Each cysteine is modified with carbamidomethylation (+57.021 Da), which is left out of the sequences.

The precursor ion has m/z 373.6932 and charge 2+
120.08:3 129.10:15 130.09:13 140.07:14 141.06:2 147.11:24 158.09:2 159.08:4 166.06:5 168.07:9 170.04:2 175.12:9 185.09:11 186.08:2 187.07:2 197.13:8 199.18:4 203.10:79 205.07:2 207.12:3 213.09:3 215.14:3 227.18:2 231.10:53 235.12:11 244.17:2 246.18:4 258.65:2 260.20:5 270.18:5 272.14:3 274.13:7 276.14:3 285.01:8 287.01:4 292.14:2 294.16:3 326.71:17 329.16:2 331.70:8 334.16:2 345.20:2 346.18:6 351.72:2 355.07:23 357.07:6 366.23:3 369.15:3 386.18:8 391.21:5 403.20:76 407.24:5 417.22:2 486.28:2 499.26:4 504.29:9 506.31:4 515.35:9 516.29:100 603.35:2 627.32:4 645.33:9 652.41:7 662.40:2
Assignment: TEIGGNR [99%]
Modified residues: none
Mass error: -0.0 ppm
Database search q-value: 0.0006
Neutral mass: 745.372 Da
Order not fixed by the main ion series: G5-N6
Peak labels: 516.29 is y5 | 203.10 is a2 | 403.20 is y4 | 231.10 is b2 | 645.33 is y6 | 175.12 is y1 | 386.18 is y4-NH3 | 346.18 is y3 | 499.26 is y5-NH3 | 627.32 is y6-H2O | 213.09 is b2-H2O | 272.14 is y2-NH3 | 158.09 is y1-NH3 | 258.65 is y5(2+) | 329.16 is y3-NH3

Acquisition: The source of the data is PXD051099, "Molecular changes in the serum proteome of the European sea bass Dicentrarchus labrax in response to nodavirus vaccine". Organism(s): Dicentrarchus labrax. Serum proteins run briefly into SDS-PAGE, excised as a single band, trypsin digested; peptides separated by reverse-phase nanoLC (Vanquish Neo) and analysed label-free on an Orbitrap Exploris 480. Conditions of this sample: material: blood serum. Enzyme: trypsin. Instrument | Orbitrap Exploris 480.